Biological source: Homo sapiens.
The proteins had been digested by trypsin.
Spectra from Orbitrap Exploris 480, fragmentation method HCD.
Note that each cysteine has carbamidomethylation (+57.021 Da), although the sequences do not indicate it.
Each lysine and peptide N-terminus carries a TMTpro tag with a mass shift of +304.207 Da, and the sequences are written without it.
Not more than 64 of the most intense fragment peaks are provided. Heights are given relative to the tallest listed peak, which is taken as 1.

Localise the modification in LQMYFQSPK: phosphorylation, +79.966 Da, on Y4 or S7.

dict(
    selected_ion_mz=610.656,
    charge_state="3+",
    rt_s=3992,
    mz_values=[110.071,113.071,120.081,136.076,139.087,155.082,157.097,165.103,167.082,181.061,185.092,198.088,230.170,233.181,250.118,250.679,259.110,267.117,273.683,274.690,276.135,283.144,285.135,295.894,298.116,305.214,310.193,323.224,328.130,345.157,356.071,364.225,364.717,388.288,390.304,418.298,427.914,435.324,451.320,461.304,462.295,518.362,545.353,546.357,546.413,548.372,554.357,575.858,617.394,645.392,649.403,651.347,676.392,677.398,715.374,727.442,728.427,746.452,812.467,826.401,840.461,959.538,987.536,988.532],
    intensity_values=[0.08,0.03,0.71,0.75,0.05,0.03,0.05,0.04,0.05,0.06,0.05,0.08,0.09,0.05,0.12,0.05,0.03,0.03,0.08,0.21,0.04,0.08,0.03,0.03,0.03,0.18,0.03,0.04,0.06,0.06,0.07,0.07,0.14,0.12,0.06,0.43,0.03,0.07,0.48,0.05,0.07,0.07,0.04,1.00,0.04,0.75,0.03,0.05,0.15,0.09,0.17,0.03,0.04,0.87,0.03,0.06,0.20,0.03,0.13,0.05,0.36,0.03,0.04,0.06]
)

The peptide is LQMYFQS(ph)PK, with the modification on S7. y3 at 715.374, b4 at 840.461 and b5 at 987.536 can be matched with the modification on S7, but not with it on Y4.

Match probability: 99%
Peak annotations:
mz,ion
546.357,b2
677.398,b3
548.372,y2
136.076,imm Y
120.081,imm F
451.320,y1
418.298,b1
840.461,b4
274.690,y2^2
305.214,intact tag
649.403,a3
617.394,y3-H3PO4
812.467,a4
518.362,a2
390.304,a1
826.401,y4-NH3
987.536,b5
276.135,int. FQ
959.538,a5
715.374,y3